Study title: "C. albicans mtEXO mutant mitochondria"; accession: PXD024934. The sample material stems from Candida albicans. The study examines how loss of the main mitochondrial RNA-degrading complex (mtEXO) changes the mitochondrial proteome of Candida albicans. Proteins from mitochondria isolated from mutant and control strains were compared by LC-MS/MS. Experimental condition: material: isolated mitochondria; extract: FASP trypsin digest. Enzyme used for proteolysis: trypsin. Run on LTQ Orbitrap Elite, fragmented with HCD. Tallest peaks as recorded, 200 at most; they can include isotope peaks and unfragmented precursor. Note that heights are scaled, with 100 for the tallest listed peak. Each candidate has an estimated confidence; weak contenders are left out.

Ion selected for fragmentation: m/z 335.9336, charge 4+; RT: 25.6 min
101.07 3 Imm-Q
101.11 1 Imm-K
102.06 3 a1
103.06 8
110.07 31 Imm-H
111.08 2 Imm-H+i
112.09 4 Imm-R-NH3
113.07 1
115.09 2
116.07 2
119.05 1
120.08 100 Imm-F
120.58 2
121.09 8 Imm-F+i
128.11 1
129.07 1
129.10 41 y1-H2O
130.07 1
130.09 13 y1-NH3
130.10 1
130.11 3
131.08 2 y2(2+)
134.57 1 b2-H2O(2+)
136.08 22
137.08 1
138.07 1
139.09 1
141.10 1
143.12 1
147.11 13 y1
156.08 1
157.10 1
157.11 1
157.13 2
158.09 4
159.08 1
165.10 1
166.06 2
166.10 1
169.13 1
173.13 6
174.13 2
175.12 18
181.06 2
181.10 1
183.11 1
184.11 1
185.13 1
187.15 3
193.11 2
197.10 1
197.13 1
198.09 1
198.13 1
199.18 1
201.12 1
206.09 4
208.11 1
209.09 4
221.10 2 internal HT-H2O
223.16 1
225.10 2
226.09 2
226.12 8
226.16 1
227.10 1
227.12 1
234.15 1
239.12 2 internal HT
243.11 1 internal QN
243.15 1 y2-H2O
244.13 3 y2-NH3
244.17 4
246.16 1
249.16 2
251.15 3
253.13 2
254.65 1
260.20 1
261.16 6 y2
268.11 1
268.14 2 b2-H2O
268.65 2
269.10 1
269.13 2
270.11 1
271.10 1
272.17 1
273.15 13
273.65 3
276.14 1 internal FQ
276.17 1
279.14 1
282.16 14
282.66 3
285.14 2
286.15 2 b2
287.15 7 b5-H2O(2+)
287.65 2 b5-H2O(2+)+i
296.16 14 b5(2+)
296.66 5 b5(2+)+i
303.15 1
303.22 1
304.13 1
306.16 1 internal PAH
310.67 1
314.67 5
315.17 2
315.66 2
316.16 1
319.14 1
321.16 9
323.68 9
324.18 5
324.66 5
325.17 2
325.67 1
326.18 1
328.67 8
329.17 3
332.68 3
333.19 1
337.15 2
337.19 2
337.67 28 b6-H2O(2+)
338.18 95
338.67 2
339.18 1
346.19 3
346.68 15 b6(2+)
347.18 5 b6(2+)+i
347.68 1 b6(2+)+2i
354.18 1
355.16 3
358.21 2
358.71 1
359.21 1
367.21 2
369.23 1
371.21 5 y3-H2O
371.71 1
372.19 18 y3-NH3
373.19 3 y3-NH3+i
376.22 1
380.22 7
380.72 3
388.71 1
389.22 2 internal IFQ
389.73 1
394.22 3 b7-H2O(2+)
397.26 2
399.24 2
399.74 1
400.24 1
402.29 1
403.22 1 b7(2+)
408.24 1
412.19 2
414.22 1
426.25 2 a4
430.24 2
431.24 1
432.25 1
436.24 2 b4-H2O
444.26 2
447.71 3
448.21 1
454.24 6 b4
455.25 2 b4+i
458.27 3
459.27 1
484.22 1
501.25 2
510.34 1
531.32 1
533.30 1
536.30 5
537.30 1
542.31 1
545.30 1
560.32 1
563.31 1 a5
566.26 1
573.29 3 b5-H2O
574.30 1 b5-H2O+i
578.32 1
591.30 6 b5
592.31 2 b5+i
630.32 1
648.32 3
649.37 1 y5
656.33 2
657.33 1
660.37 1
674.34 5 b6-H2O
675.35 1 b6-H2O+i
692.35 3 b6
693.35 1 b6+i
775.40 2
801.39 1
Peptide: ERPAHTIFQNK (99%)
Mods: none
Chemical formula: C59H93N19O17
Theoretical neutral mass: 1339.6997 Da
Error: +4.2 ppm
Matched intensity: 47%
Cleavages seen: 7 of 10
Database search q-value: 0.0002
Taxon: Candida albicans
Measured neutral mass: 1339.705 Da
Another precursor seems to contribute: IIDEEVKR/3 at m/z 334.53, with y1 = 175.12, y2 = 303.22, y3 = 402.29, y4 = 531.32, y5 = 660.37, y6 = 775.40